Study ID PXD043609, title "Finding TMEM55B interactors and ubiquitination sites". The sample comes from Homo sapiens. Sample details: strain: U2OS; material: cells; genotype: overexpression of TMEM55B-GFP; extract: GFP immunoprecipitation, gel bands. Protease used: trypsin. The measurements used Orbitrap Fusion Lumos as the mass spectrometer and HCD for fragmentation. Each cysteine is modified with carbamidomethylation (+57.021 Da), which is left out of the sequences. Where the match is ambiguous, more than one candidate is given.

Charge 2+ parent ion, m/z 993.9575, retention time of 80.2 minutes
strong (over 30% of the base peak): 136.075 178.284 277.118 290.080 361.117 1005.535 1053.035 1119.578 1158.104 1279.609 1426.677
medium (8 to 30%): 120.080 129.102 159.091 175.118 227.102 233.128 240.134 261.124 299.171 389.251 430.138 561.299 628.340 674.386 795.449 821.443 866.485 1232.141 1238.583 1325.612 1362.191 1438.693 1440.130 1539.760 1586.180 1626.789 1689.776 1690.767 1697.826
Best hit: CEASLFCNPSFIGDTLR, probability 99%
PTMs: only the fixed ones
Precursor error: +1.5 ppm
Share of listed intensity explained: 47%
Backbone bonds with an ion: 12 of 16
Protein match: E3 ubiquitin-protein ligase RNF213 (RNF213, Q63HN8)
Organism: Homo sapiens
Termini: one end was not made by the enzyme
Stretches of unproven order: C1-E2, P9-S10, G13-D14, T15-L16
Labelled peaks: [(1005.535, "y9"), (1426.677, "y12"), (1279.609, "y11"), (1119.578, "y10"), (361.117, "b3"), (290.080, "b2"), (561.299, "y5"), (1626.789, "y14"), (430.138, "b4-H2O"), (175.118, "y1"), (1539.760, "y13"), (674.386, "y6"), (1697.826, "y15"), (821.443, "y7"), (120.080, "immonium F"), (389.251, "y3")]